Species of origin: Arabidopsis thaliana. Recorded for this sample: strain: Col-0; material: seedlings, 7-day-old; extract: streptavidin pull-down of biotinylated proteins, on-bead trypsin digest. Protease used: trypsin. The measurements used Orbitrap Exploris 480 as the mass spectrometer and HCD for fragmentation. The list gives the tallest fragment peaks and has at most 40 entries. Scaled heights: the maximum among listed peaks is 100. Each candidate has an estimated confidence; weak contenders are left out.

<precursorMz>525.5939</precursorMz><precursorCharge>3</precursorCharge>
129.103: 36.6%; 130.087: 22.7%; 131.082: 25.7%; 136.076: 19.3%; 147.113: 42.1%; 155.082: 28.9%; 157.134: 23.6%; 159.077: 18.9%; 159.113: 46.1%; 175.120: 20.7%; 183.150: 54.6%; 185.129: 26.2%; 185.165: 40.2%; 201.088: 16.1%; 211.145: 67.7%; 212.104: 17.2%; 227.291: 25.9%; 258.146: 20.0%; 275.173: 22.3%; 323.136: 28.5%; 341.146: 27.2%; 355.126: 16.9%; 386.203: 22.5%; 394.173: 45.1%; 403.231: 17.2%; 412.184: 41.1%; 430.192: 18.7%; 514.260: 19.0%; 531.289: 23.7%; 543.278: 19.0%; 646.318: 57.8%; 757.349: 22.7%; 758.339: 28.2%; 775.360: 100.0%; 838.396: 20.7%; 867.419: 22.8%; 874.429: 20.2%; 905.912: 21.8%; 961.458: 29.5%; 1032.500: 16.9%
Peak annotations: y1 147.113, y2 275.173, y3 403.231, y4 531.289, y5 646.318, y6 775.360, y7 874.429, y8 961.458, y9 1032.500, b2 201.088, b5 430.192, b6 543.278, y1-H2O 129.103, y1-NH3 130.087, y2-NH3 258.146, y3-NH3 386.203, y4-NH3 514.260, y6-H2O 757.349, y6-NH3 758.339, b4-H2O 341.146, b5-H2O 412.184, int. AS-CO 131.082, int. AL-CO 157.134, int. AS 159.077, int. AL 185.129
Peptide: EAASALASVEDQQQK - 99%
Modified residues: none
Chemical formula: C64H107N19O27
Theoretical neutral mass: 1573.7584 Da
Mass error: +0.9 ppm
Share of listed intensity explained: 60%
Bonds covered: 11 of 14
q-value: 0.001
Taxon: Arabidopsis thaliana
Precursor neutral mass: 1573.760 Da
Order not fixed by the main ion series: E1-A2, A3-A5